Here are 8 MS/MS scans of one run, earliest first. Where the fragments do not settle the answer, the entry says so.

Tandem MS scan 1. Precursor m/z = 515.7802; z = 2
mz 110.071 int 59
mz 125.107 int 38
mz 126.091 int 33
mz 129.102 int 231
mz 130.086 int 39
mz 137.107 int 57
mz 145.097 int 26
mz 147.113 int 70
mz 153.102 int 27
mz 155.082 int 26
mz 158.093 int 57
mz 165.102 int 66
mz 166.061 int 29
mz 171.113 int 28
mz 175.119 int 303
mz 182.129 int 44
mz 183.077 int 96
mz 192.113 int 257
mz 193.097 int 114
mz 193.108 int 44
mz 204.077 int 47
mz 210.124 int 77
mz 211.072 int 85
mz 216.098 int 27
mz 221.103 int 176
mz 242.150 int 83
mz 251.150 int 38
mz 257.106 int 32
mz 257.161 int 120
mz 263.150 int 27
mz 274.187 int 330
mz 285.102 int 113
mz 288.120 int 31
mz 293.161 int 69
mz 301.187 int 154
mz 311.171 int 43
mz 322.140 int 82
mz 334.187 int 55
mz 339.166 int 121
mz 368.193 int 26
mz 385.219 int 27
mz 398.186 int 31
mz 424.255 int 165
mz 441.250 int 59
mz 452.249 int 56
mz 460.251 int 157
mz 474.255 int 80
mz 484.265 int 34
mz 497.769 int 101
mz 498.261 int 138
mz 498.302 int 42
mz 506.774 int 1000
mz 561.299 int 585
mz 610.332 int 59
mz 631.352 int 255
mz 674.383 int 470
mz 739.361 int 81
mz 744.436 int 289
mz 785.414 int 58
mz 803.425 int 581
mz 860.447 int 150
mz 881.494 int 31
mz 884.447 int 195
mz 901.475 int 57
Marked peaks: y(1)-NH3 158.093, b(1) 171.113, y(1) 175.119, b(2)-H2O 210.124, y(2)-NH3 257.161, y(2) 274.187, internal TGE 288.120, b(3)-H2O 339.166, y(3)-H2O 385.219, b(4)-H2O 452.249, y(4) 460.251, precursor-H2O²⁺ 506.774, y(5) 561.299, y(6) 674.383, b(7)-H2O 739.361, y(7)-H2O 785.414, y(7) 803.425, y(8) 860.447
Suggested sequence: [+42.0106]-KGEITGEVR
Chance of being right: 50%
Next best: [+42.0106]-KGELTGEVR, probability 50%
The I/L forms fit the peaks equally well.
Precursor neutral mass: 1029.546 Da

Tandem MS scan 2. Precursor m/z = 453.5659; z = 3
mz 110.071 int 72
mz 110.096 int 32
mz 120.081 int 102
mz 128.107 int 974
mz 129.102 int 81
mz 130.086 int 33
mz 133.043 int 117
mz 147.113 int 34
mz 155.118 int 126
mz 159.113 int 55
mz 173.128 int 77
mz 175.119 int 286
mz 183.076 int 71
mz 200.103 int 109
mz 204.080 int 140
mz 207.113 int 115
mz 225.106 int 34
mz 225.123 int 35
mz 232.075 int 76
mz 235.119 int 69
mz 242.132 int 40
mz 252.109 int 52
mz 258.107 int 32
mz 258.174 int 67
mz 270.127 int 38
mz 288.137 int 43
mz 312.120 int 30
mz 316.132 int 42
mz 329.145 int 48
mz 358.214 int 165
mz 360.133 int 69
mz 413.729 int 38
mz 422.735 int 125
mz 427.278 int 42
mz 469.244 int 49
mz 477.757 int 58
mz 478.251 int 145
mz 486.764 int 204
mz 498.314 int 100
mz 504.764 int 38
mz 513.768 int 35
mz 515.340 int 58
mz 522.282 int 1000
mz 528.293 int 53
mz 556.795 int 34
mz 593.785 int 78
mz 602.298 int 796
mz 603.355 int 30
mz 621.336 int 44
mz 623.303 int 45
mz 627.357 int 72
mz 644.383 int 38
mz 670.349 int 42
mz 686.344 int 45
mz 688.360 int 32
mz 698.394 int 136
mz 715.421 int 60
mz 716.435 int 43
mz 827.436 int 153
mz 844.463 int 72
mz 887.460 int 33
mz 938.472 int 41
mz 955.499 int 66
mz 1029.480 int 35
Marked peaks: a(1) 128.107, C(cam) immonium 133.043, y(1) 175.119, internal AQ 200.103, internal C[+57.0215]A-CO 204.080, internal C[+57.0215]A 232.075, internal QE 258.107, y(4)²⁺ 258.174, a(2) 288.137, b(2) 316.132, internal AQE 329.145, y(6)²⁺ 358.214, internal C[+57.0215]AQ 360.133, y(7)-H2O²⁺ 413.729, y(7)²⁺ 422.735, y(3)-NH3 427.278, y(8)-H2O²⁺ 477.757, y(8)-NH3²⁺ 478.251, y(8)²⁺ 486.764, y(4)-NH3 498.314, y(9)-NH3²⁺ 513.768, y(4) 515.340, y(9)²⁺ 522.282, y(10)-NH3²⁺ 593.785, y(10)²⁺ 602.298, y(5)-NH3 627.357, y(5) 644.383, y(6)-NH3 698.394, y(6) 715.421, y(7)-NH3 827.436, y(7) 844.463, y(8)-NH3 955.499
Suggested sequence: [+42.0106]-LC[+57.0215]AQEAEALRR
Chance of being right: 99%
From protein: Synemin (SYNM, O15061) | Precursor neutral mass: 1357.676 Da

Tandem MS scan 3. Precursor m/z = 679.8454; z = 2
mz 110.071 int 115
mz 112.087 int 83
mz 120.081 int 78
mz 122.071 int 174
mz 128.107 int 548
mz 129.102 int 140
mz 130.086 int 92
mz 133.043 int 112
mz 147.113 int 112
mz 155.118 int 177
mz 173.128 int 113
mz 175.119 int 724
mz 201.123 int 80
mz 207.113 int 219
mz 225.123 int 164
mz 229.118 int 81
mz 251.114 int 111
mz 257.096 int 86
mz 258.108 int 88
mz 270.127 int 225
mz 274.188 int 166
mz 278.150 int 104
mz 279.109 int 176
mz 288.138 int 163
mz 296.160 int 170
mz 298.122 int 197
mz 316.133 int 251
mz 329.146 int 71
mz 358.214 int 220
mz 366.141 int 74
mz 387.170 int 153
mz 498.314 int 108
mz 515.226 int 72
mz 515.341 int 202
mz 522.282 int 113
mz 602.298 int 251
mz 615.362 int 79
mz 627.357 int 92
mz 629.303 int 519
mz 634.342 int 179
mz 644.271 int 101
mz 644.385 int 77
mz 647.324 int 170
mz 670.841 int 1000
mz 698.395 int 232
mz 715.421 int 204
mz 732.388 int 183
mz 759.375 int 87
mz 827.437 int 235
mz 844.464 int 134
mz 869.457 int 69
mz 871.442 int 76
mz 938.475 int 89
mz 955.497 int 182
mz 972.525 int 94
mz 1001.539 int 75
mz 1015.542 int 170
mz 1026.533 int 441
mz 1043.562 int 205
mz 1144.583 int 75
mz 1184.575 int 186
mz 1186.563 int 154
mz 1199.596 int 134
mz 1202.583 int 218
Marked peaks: R-NH3 immonium 112.087, a(1) 128.107, C(cam) immonium 133.043, y(1) 175.119, internal QE 258.108, a(2) 288.138, b(2)-H2O 298.122, b(2) 316.133, internal AQE 329.146, y(6)²⁺ 358.214, b(3) 387.170, y(4)-NH3 498.314, b(4) 515.226, y(4) 515.341, y(9)²⁺ 522.282, y(10)²⁺ 602.298, y(5)-NH3 627.357, b(5) 644.271, y(5) 644.385, precursor-H2O²⁺ 670.841, y(6)-NH3 698.395, y(6) 715.421, y(7)-NH3 827.437, y(7) 844.464, y(8)-NH3 955.497, y(8) 972.525, y(9)-NH3 1026.533, y(9) 1043.562, b(10) 1184.575, y(10)-NH3 1186.563
Suggested sequence: [+42.0106]-LC[+57.0215]AQEAEALRR
Chance of being right: 99%
From protein: Synemin (SYNM, O15061) | Precursor neutral mass: 1357.676 Da

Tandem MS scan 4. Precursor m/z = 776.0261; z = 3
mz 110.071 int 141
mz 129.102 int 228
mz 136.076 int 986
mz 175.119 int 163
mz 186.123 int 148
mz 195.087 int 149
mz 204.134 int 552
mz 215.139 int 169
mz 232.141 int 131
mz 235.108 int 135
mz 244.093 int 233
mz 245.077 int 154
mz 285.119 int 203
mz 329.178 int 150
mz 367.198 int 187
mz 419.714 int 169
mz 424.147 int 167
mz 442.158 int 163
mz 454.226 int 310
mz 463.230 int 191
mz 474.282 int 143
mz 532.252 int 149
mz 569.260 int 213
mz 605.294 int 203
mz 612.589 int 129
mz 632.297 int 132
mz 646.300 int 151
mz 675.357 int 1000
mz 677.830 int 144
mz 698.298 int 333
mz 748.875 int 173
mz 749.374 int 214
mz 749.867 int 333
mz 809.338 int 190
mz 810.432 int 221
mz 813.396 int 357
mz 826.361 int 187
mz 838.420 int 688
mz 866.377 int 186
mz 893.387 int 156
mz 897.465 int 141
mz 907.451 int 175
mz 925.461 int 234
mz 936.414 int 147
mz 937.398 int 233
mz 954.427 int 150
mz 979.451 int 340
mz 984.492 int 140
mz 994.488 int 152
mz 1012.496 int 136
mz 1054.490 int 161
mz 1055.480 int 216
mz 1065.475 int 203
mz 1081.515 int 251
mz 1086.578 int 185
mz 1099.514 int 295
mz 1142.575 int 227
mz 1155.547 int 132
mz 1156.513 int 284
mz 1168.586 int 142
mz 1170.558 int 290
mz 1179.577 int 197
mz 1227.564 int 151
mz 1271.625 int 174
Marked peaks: y(1)-H2O 129.102, Y immonium 136.076, y(2)-H2O 186.123, y(2) 204.134, internal EN[+0.9840] 245.077, b(7)-H2O²⁺ 329.178, y(3) 367.198, b(8)²⁺ 419.714, y(4) 454.226, b(9)²⁺ 463.230, b(4) 474.282, y(5) 569.260, b(7) 675.357, b(14)-H2O²⁺ 677.830, y(6) 698.298, y(7)-NH3 809.338, a(8) 810.432, y(7) 826.361, b(8) 838.420, b(9)-H2O 907.451, b(9) 925.461, y(8)-H2O 936.414, y(8)-NH3 937.398, y(8) 954.427, a(10) 984.492, b(10)-H2O 994.488, b(10) 1012.496, y(9) 1055.480, b(11)-H2O 1081.515, b(11) 1099.514, y(10) 1156.513, b(12) 1170.558, y(11) 1227.564, b(13) 1271.625
Suggested sequence: RGFLGSGYSSSATTQQEN[+0.9840]SYGK
Chance of being right: 99%
From protein: Synemin (SYNM, O15061) | Precursor neutral mass: 2325.056 Da

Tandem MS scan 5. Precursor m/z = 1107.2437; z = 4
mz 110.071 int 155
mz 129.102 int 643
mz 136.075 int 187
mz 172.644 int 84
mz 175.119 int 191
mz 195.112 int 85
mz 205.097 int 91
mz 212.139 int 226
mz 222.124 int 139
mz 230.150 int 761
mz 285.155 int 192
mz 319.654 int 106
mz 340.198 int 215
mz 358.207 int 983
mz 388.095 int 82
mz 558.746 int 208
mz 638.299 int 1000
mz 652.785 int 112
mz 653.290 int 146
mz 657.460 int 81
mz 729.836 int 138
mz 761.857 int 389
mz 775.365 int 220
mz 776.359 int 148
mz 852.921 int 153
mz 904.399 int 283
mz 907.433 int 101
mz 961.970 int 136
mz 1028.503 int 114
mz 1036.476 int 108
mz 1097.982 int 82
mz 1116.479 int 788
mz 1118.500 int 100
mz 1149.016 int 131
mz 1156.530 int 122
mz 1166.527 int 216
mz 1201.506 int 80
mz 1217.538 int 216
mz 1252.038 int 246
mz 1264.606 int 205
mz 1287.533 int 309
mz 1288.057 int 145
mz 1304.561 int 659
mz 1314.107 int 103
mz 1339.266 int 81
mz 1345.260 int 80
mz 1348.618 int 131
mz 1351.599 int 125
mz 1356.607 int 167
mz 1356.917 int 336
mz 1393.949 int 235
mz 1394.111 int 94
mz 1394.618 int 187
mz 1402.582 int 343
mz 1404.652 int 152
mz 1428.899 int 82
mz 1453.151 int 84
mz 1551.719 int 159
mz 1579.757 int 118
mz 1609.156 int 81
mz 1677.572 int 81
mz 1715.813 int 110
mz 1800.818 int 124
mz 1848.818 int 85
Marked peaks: H immonium 110.071, Y immonium 136.075, y(1) 175.119, y(3)-H2O²⁺ 205.097, b(2)-H2O 212.139, b(2) 230.150, y(6)²⁺ 319.654, b(3)-H2O 340.198, b(3) 358.207, y(10)²⁺ 558.746, y(6) 638.299, y(12)²⁺ 652.785, y(12)²⁺ iso1 653.290, b(13)²⁺ 761.857, y(7) 775.365, b(15)-H2O²⁺ 852.921, y(8) 904.399, b(17)²⁺ 961.970, b(9) 1028.503, y(10) 1116.479, y(11) 1217.538, y(23)²⁺ 1252.038, b(11) 1264.606, y(24)²⁺ 1287.533, y(12) 1304.561, b(25)²⁺ 1356.607, y(26)²⁺ 1402.582, y(16) 1800.818
Suggested sequence: TKQPQENTTHVEEVTEAGDSEGEQSYFVSTPDEHPGGHDR with an M+1 precursor
Chance of being right: 90%
From protein: Synemin (SYNM, O15061) | Precursor neutral mass: 4424.946 Da (M+1 peak)

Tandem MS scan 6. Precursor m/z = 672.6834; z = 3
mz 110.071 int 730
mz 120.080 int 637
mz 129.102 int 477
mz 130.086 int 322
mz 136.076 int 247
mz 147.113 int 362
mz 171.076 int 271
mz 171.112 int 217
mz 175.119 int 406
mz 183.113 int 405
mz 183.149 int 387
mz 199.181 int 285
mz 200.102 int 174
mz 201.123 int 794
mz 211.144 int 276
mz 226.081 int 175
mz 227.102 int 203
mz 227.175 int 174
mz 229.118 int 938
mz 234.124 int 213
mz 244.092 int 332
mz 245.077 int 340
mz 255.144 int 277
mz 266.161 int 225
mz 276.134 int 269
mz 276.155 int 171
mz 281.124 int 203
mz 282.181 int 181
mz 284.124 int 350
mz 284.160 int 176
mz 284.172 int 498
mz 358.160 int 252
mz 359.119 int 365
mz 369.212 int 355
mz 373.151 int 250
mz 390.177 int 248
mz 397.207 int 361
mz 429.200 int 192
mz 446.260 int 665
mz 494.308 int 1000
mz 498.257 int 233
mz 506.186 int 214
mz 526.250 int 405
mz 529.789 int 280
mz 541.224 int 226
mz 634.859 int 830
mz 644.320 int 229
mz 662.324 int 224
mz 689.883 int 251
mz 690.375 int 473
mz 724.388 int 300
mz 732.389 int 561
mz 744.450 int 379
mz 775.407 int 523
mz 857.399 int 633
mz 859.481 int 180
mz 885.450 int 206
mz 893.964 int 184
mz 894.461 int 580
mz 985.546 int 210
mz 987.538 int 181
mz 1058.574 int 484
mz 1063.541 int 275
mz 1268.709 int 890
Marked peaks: H immonium 110.071, F immonium 120.080, y(1)-H2O 129.102, y(1)-NH3 130.086, y(1) 147.113, internal PI-CO 183.149, internal AQ 200.102, a(2) 201.123, internal PI 211.144, internal EN-H2O 226.081, b(2) 229.118, internal EN 244.092, internal DE 245.077, y(2)-H2O 266.161, internal FQ 276.134, internal PIA 282.181, y(2) 284.172, b(3) 358.160, internal DEN 359.119, internal NFQ 390.177, y(4) 494.308, internal DENF 506.186, y(9)²⁺ 529.789, y(11)²⁺ 634.859, internal PIAQDH 662.324, y(12)-H2O²⁺ 689.883, y(12)-NH3²⁺ 690.375, y(6) 744.450, y(7) 859.481, y(15)-NH3²⁺ 885.450, y(15)²⁺ 893.964, y(15)²⁺ iso1 894.461, y(8) 987.538, y(9) 1058.574, y(11) 1268.709
Suggested sequence: LDENFQPIAQDHLPLHK with an M+1 precursor
Chance of being right: 90%
From protein: Peroxidasin homolog (PXDN, Q92626) | Precursor neutral mass: 2015.028 Da (M+1 peak)

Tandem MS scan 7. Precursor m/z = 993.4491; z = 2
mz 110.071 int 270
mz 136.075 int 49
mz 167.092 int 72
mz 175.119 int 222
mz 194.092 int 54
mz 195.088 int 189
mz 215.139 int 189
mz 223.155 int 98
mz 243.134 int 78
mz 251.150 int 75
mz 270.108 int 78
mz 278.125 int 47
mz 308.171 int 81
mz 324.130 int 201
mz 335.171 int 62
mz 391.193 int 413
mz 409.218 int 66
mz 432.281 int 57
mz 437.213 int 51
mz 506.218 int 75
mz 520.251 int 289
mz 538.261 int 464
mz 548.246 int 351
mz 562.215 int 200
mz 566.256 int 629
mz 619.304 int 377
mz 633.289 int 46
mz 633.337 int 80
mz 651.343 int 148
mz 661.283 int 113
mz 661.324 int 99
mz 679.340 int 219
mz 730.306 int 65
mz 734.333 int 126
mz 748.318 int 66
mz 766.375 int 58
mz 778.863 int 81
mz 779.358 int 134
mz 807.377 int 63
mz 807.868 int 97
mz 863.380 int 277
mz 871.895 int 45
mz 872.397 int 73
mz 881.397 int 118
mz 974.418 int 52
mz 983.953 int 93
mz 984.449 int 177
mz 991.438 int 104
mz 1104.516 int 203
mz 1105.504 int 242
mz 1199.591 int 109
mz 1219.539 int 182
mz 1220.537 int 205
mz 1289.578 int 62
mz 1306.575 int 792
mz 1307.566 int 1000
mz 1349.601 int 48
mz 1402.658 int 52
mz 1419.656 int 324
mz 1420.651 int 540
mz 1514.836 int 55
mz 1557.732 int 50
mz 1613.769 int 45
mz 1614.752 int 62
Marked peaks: H immonium 110.071, internal GH-CO 167.092, y(1) 175.119, internal GH 195.088, a(2) 215.139, internal HI-CO 223.155, b(2) 243.134, internal HI 251.150, internal GHI 308.171, internal EGH 324.130, y(3) 391.193, internal LEGH 437.213, y(4) 506.218, a(5) 538.261, b(5)-H2O 548.246, b(5) 566.256, y(5) 619.304, a(6) 651.343, b(6)-H2O 661.324, b(6) 679.340, y(6) 734.333, b(7) 766.375, y(13)²⁺ 779.358, y(14)²⁺ 807.868, y(7) 863.380, y(15)²⁺ 872.397, b(8) 881.397, y(8)-H2O 974.418, precursor-H2O²⁺ 984.449, y(9) 1105.504, y(10) 1220.537, y(11) 1307.566, b(12)-H2O 1349.601, y(12)-H2O 1402.658, y(12) 1420.651, y(13) 1557.732, y(14) 1614.752
Suggested sequence: ELEGHISDLQ[+0.9840]EDLDSER
Chance of being right: 95%
From protein: Myosin-11 (MYH11, P35749) | Precursor neutral mass: 1984.884 Da

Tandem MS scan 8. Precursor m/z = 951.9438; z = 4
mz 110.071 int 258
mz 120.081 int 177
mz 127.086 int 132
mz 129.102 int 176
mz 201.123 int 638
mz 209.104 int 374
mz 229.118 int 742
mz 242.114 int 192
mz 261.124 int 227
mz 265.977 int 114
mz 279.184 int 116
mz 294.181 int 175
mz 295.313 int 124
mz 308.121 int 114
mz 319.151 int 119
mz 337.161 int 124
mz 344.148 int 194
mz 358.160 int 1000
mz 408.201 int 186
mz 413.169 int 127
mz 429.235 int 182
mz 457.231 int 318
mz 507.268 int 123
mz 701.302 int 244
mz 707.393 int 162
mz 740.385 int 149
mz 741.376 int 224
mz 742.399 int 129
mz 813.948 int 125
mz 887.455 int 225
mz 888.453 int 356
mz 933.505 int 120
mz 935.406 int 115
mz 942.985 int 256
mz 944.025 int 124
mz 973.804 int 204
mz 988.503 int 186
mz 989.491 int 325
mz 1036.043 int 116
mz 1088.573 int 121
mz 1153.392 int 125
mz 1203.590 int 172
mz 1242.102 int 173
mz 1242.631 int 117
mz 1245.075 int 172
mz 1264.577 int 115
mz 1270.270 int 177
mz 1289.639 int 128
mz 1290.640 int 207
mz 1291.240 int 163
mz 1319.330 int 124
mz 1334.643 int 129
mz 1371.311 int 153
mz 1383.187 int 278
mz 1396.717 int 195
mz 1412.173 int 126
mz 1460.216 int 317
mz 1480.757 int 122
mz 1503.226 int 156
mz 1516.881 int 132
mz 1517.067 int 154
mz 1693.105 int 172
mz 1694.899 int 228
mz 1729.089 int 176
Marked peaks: H immonium 110.071, F immonium 120.081, a(2) 201.123, b(2) 229.118, internal SPG 242.114, y(5)-NH3²⁺ 319.151, internal VED 344.148, b(3) 358.160, a(4) 429.235, b(4) 457.231, b(6) 701.302, y(6) 741.376, y(7) 888.453, y(8) 989.491, y(9) 1088.573, y(10) 1203.590, y(11) 1290.640, y(27)²⁺ 1503.226
Suggested sequence: VEEVEDVSPGPWGLVKEEEGYGESDVTFSVN[+0.9840]QHR
Chance of being right: 25%
Next best: VEEVEDVSPGPWGLVKEEEGYGESDVTFSVNQHR with an M+1 precursor, probability 15%; VEEVEDVSPGPWGLVKEEEGYGESDVTFSVNQ[+0.9840]HR, probability 15%; something unlisted, probability 45%
Precursor neutral mass: 3803.746 Da

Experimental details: Sample source (organism): Homo sapiens. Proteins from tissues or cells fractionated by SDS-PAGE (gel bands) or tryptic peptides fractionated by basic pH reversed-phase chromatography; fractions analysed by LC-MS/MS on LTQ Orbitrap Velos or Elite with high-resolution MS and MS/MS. Sample details: clinical group: histologically normal; time: adult; material: urinary bladder; extract: SDS-PAGE gel protein fractionation; method: gel fractionation, LTQ Orbitrap Elite; fraction: 05. The proteins underwent trypsin digestion. Fragmented by HCD.